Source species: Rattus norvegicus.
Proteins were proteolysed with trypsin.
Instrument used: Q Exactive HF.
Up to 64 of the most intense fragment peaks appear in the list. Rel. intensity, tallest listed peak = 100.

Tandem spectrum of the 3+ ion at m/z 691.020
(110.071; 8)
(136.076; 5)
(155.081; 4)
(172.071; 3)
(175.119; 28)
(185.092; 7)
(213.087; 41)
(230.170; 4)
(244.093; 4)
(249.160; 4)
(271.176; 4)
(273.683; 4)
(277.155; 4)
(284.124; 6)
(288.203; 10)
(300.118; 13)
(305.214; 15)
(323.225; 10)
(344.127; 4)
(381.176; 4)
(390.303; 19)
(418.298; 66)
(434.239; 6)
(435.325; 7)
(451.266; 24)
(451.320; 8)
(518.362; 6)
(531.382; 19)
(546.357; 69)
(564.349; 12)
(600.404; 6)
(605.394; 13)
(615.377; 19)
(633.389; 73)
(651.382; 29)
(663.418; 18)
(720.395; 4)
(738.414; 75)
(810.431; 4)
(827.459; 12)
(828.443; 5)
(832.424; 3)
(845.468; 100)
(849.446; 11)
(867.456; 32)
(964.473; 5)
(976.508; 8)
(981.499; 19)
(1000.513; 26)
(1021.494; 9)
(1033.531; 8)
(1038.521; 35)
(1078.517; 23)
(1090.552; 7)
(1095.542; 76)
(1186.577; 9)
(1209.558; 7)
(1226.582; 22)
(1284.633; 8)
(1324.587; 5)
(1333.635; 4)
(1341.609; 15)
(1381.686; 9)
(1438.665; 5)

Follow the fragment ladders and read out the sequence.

Charge 3+ and m/z 691.020 put the neutral mass of the precursor at 2070.038 Da.

y ladder (C-terminus first), start = water + proton (19.018):
y1 175.119: +156.101 = R
y2 288.203: +113.084 = L/I
y3 451.266: +163.063 = Y
y4 564.349: +113.083 = L/I
y5 651.382: +87.033 = S
y6 738.414: +87.032 = S
y7 867.456: +129.042 = E
y8 981.499: +114.043 = N
y9 1038.521: +57.022 = G
y10 1095.542: +57.021 = G
y11 1226.582: +131.040 = M
y12 1341.609: +115.027 = D
y13 1438.665: +97.056 = P
Final y -> MH+: 632.38 = a gap (residues unknown)

b series, N-terminal residue first, counted from a proton (1.007):
b1 418.298: +417.291 = L/I with the terminal +304.21
b2 546.357: +128.059 = Q
b3 633.389: +87.032 = S
b5 845.468: +212.079 = a mass that would fit D + P
b6 976.508: +131.040 = M
b7 1033.531: +57.023 = G
b8 1090.552: +57.021 = G
b10 1333.635: +243.083 = a mass that would fit D + Q, or E + N, or G + W

The assignment is [+304.2071]-LQSPDMGGNESSIYLR, and calculation gives its mass as 2070.038 Da. The masses do not tell L from I, so that choice is not read from the ladders.

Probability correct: 0.99
Ions assigned:
* 136.08 = immonium Y
* 172.07 = int GN
* 175.12 = y1
* 185.09 = int SP
* 213.09 = int PD
* 244.09 = int NE
* 249.16 = int IY-CO
* 271.18 = y2-NH3
* 277.16 = int IY
* 288.20 = y2
* 300.12 = int SPD
* 305.21 = cleaved tag
* 344.13 = int PDM
* 390.30 = a1
* 418.30 = b1
* 451.27 = y3
* 518.36 = a2
* 546.36 = b2
* 564.35 = y4
* 605.39 = a3
* 615.38 = b3-H2O
* 633.39 = b3
* 651.38 = y5
* 738.41 = y6
* 827.46 = b5-H2O
* 828.44 = b5-NH3
* 845.47 = b5
* 849.45 = y7-H2O
* 867.46 = y7
* 964.47 = y8-NH3
* 976.51 = b6
* 981.50 = y8
* 1021.49 = y9-NH3
* 1033.53 = b7
* 1038.52 = y9
* 1078.52 = y10-NH3
* 1090.55 = b8
* 1095.54 = y10
* 1186.58 = b9-H2O
* 1209.56 = y11-NH3
* 1226.58 = y11
* 1324.59 = y12-NH3
* 1333.64 = b10
* 1341.61 = y12
* 1438.67 = y13